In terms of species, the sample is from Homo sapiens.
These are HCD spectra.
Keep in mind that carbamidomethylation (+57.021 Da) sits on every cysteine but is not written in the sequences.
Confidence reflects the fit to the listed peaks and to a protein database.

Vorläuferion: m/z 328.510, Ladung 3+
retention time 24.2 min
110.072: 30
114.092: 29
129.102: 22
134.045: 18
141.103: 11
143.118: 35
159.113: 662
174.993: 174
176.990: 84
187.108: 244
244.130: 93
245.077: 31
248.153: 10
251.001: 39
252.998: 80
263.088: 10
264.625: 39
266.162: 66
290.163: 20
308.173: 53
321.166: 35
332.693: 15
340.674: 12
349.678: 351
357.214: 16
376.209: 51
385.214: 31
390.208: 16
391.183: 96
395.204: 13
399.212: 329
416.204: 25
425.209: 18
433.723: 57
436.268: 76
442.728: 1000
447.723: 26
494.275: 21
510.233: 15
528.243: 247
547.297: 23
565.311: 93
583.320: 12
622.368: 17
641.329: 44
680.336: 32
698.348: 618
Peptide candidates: {"VSVGIHKED": "99%"}
Modifications: none
Elemental formula: C42H70N12O15
Calculated mass: 982.5084 Da
Backbone bonds with an ion: 8 of 8
Protein match: Ribonucleoside-diphosphate reductase large subunit (RRM1, P23921)
Position in protein: 174-182
Species: Homo sapiens
Precursor neutral mass: 982.508 Da
Order not shown by the fragments: none
Marked peaks:
110.072: 30 imm H
114.092: 29 unassigned
129.102: 22 unassigned
134.045: 18 y1
141.103: 11 unassigned
143.118: 35 unassigned
159.113: 662 a2
174.993: 174 unassigned
176.990: 84 unassigned
187.108: 244 b2
244.130: 93 internal-SVG
245.077: 31 y2-H2O
248.153: 10 unassigned
251.001: 39 unassigned
252.998: 80 unassigned
263.088: 10 y2
264.625: 39 y4++
266.162: 66 internal-HK
290.163: 20 unassigned
308.173: 53 internal-GIH
321.166: 35 y5++
332.693: 15 unassigned
340.674: 12 y6-H2O++
349.678: 351 y6++
357.214: 16 internal-SVGI
376.209: 51 unassigned
385.214: 31 unassigned
390.208: 16 y7-H2O++
391.183: 96 y3
395.204: 13 internal-HKE
399.212: 329 y7++
416.204: 25 unassigned
425.209: 18 unassigned
433.723: 57 y8-H2O++
436.268: 76 internal-GIHK
442.728: 1000 y8++
447.723: 26 unassigned
494.275: 21 unassigned
510.233: 15 y4-H2O
528.243: 247 y4
547.297: 23 unassigned
565.311: 93 unassigned
583.320: 12 unassigned
622.368: 17 unassigned
641.329: 44 y5
680.336: 32 y6-H2O
698.348: 618 y6